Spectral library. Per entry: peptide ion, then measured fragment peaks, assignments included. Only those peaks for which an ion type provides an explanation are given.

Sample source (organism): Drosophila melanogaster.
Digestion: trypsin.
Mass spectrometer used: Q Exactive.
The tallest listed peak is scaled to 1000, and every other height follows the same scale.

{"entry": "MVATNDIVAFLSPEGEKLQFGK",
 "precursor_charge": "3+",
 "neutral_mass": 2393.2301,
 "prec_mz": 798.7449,
 "ions": [[101.071, 139, "imm. Q"], [104.053, 219, "imm. M"], [120.081, 395, "imm. F"], [129.102, 100, "y_1-H2O"], [130.086, 63, "y_1-NH3"], [143.118, 43, "int. VA-CO"], [147.113, 99, "y_1"], [171.113, 42, "int. VA"], [173.092, 89, "int. AT"], [199.107, 38, "int. PE-CO"], [203.121, 834, "a_2"], [213.160, 36, "int. IV"], [227.101, 36, "int. PE"], [229.117, 53, "int. DI"], [231.115, 451, "b_2"], [242.149, 46, "int. LQ"], [302.153, 114, "b_3"], [331.125, 44, "int. TND"], [343.160, 51, "int. NDI"], [351.202, 68, "y_3"], [402.162, 144, "int. ATND"], [444.208, 40, "int. TNDI"], [601.313, 35, "y_11-H2O++"], [720.439, 36, "y_6"], [740.398, 51, "y_13++"], [775.912, 62, "y_14++"], [825.448, 101, "y_15++"], [906.492, 69, "y_8"], [996.520, 73, "y_18++"], [1047.034, 48, "y_19++"], [1082.561, 116, "y_20++"], [1132.605, 1000, "y_10"], [1219.635, 435, "y_11"], [1332.694, 197, "y_12"]]}
ID confidence: high

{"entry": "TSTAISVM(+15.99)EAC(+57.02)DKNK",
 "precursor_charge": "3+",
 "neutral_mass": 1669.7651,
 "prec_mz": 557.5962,
 "ions": [[129.103, 732, "y_1-H2O"], [130.086, 271, "y_1-NH3"], [147.112, 221, "y_1"], [161.092, 1000, "a_2"], [171.076, 614, "b_2-H2O"], [189.087, 793, "b_2"], [389.247, 304, "y_3"], [567.264, 234, "y_10-CH4SO++"], [599.265, 902, "y_10++"], [655.809, 927, "y_11++"], [691.331, 318, "y_12++"], [735.343, 678, "y_6"], [741.847, 321, "y_13++"], [864.389, 338, "y_7"], [1197.521, 301, "y_10"]]}
ID confidence: very high

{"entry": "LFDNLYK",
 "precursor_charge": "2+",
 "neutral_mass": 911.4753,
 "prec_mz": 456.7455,
 "ions": [[120.081, 1000, "imm. F"], [130.087, 114, "y_1-NH3"], [136.076, 200, "imm. Y"], [147.112, 207, "y_1"], [230.077, 325, "int. DN"], [233.165, 475, "a_2"], [235.107, 21, "int. FD-CO"], [261.159, 73, "b_2"], [263.102, 37, "int. FD"], [310.176, 346, "y_2"], [343.162, 212, "int. DNL"], [377.145, 220, "int. FDN"], [423.258, 135, "y_3"], [462.234, 108, "a_4"], [490.230, 97, "b_4"], [537.301, 165, "y_4"], [652.331, 566, "y_5"], [782.382, 36, "y_6-NH3"], [799.399, 193, "y_6"]]}
ID confidence: very high

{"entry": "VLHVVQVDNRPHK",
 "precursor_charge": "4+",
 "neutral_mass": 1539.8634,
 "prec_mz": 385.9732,
 "ions": [[101.071, 262, "imm. Q"], [110.071, 898, "imm. H"], [129.102, 571, "y_1-H2O"], [130.087, 325, "y_1-NH3"], [147.113, 367, "y_1"], [185.165, 80, "a_2"], [350.218, 1000, "b_3"], [449.286, 344, "b_4"], [520.361, 467, "a_5"], [548.355, 77, "b_5"], [651.366, 510, "y_5"], [865.464, 466, "y_7"], [976.497, 360, "y_8-NH3"]]}
ID confidence: very high

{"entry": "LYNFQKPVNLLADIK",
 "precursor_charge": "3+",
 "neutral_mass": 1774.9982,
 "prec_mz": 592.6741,
 "ions": [[101.071, 59, "imm. Q"], [120.081, 445, "imm. F"], [129.102, 347, "y_1-H2O"], [130.086, 149, "y_1-NH3"], [136.076, 1000, "imm. Y"], [147.113, 209, "y_1"], [169.133, 181, "int. PV-CO"], [197.129, 120, "int. PV"], [201.123, 228, "int. DI-CO"], [229.118, 113, "int. DI"], [234.123, 124, "int. NF-CO"], [249.160, 557, "a_2"], [260.197, 343, "y_2"], [262.118, 35, "int. NF"], [276.134, 56, "int. FQ"], [277.155, 102, "b_2"], [278.113, 44, "int. YN"], [300.154, 34, "int. LAD"], [311.171, 41, "int. PVN"], [390.176, 67, "int. NFQ"], [446.261, 51, "y_4"], [555.848, 48, "y_10++"], [559.343, 66, "y_5"], [693.408, 53, "y_12++"], [831.953, 55, "y_14++"], [982.584, 493, "y_9"], [1110.682, 61, "y_10"], [1499.844, 282, "y_13"]]}
ID confidence: very high